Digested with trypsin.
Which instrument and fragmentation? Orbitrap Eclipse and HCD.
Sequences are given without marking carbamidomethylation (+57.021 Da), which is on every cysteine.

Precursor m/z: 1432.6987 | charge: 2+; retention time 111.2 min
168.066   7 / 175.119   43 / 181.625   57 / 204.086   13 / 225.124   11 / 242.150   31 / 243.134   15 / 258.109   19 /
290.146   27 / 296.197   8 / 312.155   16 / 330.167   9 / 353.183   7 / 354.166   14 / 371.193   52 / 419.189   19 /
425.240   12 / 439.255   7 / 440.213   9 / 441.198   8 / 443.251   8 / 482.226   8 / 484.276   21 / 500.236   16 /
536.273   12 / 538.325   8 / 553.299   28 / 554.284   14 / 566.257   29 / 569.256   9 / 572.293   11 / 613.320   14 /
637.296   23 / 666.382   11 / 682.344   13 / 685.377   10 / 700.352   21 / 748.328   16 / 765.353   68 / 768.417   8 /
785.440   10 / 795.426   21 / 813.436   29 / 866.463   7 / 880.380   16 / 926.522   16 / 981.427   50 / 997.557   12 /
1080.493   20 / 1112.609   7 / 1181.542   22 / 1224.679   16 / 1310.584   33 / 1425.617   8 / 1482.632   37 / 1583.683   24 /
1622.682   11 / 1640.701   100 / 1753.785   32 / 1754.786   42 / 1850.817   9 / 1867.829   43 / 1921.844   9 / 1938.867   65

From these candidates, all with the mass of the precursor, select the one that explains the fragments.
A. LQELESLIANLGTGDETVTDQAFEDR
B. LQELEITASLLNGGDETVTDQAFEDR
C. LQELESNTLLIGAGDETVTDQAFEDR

LQELESLIANLGTGDETVTDQAFEDR, labeled A. Matched b and y ion counts: 27 for A, 17 for B and 18 for C.

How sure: confident, 99%
Fragment ions: y1 at 175.119 | b2-NH3 at 225.124 | b2 at 242.150 | int(EL) at 243.134 | int(QE) at 258.109 | y2 at 290.146 | int(LES-H2O) at 312.155 | int(LES) at 330.167 | b3-H2O at 353.183 | b3-NH3 at 354.166 | b3 at 371.193 | y3 at 419.189 | int(LESL) at 443.251 | b4 at 484.276 | int(QELE) at 500.236 | y4 at 566.257 | b5 at 613.320 | y5 at 637.296 | b6-H2O at 682.344 | b6 at 700.352 | y6-NH3 at 748.328 | y6 at 765.353 | a7 at 785.440 | b7-H2O at 795.426 | b7 at 813.436 | y7 at 880.380 | b8 at 926.522 | y8 at 981.427 | b9 at 997.557 | y9 at 1080.493 | y10 at 1181.542 | b11 at 1224.679 | y11 at 1310.584 | y12 at 1425.617 | y13 at 1482.632 | y14 at 1583.683 | y15-H2O at 1622.682 | y15 at 1640.701 | y16 at 1753.785 | y16 isotope at 1754.786 | y17-NH3 at 1850.817 | y17 at 1867.829 | y18-NH3 at 1921.844 | y18 at 1938.867